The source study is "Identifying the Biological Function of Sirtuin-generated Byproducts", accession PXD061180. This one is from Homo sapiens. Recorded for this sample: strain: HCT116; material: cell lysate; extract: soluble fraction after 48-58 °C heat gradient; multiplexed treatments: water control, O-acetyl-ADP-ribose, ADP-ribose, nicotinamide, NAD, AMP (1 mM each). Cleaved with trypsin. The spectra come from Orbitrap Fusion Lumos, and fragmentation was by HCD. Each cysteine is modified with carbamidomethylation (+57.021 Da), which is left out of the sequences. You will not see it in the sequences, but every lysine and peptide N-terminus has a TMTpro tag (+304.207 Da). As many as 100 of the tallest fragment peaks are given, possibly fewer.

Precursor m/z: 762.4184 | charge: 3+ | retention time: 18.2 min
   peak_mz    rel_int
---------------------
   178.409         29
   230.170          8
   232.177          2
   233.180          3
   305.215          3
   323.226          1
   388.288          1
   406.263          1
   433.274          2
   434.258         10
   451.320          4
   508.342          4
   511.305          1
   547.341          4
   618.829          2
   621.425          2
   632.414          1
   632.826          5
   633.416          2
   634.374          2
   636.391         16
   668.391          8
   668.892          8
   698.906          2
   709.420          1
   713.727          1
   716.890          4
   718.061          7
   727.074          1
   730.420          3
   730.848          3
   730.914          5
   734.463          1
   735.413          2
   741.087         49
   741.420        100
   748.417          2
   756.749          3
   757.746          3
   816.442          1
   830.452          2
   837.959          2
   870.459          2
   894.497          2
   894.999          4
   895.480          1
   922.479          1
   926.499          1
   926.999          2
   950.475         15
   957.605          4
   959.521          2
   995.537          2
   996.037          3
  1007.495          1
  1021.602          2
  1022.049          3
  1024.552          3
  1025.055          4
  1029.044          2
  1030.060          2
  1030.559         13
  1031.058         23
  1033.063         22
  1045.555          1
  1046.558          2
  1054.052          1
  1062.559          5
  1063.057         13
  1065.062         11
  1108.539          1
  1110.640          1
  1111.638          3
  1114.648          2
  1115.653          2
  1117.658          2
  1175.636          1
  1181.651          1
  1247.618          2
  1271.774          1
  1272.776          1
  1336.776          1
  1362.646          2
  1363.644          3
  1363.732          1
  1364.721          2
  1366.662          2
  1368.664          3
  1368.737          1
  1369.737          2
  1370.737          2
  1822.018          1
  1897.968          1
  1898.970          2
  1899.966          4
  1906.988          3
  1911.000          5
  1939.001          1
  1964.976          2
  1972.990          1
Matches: {"EISNSDGTRPVGM[Oxidation]LGK": "90%"}
PTMs: oxidation on M13 | Elemental formula: C84[13C]14H167N23[15N]4O32S | Calculated mass: 2284.2342 Da | Precursor mass error: -0.4 ppm | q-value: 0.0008 | Source protein: Pre-mRNA-splicing factor RBM22 (RBM22, Q9NW64) | Protein positions: 124-139 | Taxon: Homo sapiens | Measured neutral mass: 2284.233 Da | Residues whose order the peaks leave open: S5-D6, P10-M13
Fragment ions:
| m/z | ion |
|---|---|
| 451.320 | y1 |
| 508.342 | y2 |
| 621.425 | y3 |
| 1021.602 | y7 |
| 511.305 | y7++ |
| 668.391 | y10++ |
| 926.499 | y15++ |
| 434.258 | b1 |
| 547.341 | b2 |
| 634.374 | b3 |
| 748.417 | b4 |
| 950.475 | b6 |
| 1007.495 | b7 |
| 1108.539 | b8 |
| 632.826 | b9++ |
| 957.605 | y7-CH4SO |
| 1271.774 | y10-CH4SO |
| 636.391 | y10-CH4SO++ |
| 894.497 | y15-CH4SO++ |
| 1247.618 | b9-NH3 |
| 406.263 | a1 |
| 922.479 | a6 |
| 741.087 | precursor-CH4SO+++ |
| 756.749 | precursor-NH3+++ |
| 305.215 | cleaved tag |
| 668.892 | y10++ iso1 |
| 741.420 | precursor-CH4SO+++ iso1 |
| 894.999 | y15-CH4SO++ iso1 |
| 926.999 | y15++ iso1 |
| 1272.776 | y10-CH4SO iso1 |